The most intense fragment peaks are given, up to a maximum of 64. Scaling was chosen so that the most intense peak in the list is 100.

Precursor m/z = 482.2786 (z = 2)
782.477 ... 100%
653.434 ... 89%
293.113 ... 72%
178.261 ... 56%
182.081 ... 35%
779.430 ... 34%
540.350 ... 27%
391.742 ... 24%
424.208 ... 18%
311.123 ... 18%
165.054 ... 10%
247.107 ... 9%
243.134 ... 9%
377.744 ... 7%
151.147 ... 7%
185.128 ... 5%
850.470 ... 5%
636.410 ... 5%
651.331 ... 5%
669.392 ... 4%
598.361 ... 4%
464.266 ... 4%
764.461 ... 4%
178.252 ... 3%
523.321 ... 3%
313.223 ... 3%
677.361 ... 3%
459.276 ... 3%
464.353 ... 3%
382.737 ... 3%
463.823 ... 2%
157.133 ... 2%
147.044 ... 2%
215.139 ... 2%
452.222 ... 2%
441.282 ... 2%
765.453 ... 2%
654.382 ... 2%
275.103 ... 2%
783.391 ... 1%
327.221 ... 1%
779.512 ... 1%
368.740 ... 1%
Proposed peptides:
#1 LAKQVIEY, probability 0.99
Modified residues: none
Formula: C45H74N10O13
Cleavages seen: 7 of 7
Source protein: 26S proteasome non-ATPase regulatory subunit 8 (PSMD8, P48556)
Observed mass: 962.543 Da
Residues the ladder does not order: none
Identified fragments:
m/z 182.08: y1+
m/z 311.12: y2+
m/z 424.21: y3+
m/z 651.33: y5+
m/z 779.43: y6+
m/z 850.47: y7+
m/z 185.13: b2+
m/z 313.22: b3+
m/z 441.28: b4+
m/z 540.35: b5+
m/z 653.43: b6+
m/z 327.22: b6++
m/z 782.48: b7+
m/z 391.74: b7++
m/z 293.11: y2-H2O+
m/z 523.32: b5-NH3+
m/z 636.41: b6-NH3+
m/z 764.46: b7-H2O+
m/z 765.45: b7-NH3+
m/z 382.74: b7-H2O++
m/z 157.13: a2+
m/z 215.14: int. IE-CO
m/z 243.13: int. IE

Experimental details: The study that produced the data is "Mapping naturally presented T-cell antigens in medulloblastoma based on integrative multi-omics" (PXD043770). Sample source (organism): Homo sapiens. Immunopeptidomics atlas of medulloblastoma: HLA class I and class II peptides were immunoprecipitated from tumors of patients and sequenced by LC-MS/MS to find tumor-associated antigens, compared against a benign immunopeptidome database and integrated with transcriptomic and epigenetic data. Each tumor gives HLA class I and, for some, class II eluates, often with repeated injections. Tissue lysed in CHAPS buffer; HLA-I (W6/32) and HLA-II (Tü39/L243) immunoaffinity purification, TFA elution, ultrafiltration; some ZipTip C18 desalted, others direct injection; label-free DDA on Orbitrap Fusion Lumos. Conditions of this sample: material: brain tumor tissue; clinical group: medulloblastoma; extract: HLA class I immunoprecipitation (W6/32). The spectra come from peptides that were not subjected to protease digestion. Fragmentation by CID; spectra measured on Orbitrap Fusion Lumos.